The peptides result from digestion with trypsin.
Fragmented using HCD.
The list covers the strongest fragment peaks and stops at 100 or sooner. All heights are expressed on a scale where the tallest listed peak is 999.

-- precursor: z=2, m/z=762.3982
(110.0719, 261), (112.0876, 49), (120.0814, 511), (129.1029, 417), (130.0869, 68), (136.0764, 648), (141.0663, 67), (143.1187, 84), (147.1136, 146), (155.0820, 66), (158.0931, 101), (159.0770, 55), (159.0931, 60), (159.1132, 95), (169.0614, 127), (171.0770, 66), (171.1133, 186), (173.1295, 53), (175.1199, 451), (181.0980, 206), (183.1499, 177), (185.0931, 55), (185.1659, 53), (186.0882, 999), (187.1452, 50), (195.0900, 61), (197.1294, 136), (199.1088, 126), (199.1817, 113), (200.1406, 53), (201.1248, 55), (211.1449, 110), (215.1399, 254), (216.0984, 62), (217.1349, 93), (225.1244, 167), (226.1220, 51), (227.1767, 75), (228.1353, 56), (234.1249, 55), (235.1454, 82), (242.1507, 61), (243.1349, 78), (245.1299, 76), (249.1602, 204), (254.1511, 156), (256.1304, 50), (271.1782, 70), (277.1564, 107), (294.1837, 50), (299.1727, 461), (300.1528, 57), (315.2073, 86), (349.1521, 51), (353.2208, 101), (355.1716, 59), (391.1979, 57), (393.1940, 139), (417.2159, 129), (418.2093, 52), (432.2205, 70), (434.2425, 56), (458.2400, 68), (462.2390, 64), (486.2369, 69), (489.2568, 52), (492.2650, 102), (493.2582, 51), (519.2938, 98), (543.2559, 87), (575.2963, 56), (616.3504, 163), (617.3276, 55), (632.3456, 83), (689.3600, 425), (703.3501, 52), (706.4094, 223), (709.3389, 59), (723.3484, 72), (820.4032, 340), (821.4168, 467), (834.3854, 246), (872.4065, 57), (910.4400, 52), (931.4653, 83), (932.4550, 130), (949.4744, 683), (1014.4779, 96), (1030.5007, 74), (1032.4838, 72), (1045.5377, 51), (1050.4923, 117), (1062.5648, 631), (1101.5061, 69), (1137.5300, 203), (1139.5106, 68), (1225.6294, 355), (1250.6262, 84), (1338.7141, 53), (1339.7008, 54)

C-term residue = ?
Arginine (R)

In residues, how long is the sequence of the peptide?
13 residues in total.

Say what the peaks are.
y1 175.12
y3 393.19
y4 492.27
y7 821.42
y8 949.47
y9 1062.56
y10 1225.63
y11 1338.71
b2 186.09
b3 299.17
b4 462.24
y8-18 931.47
y8-17 932.46
y9-17 1045.54
b2-17 169.06
a2 158.09
a3 271.18
a4 434.24
int(TI-28) 187.15
int(TI-18) 197.13
int(NI-28) 200.14
int(TI) 215.14
int(NI) 228.14
int(LQ) 242.15
int(IY-28) 249.16
int(IY) 277.16
int(NIY) 391.20
imm(R-17) 112.09
imm(Y) 136.08

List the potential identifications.
- ANIYLQDTIVSMR: 0.99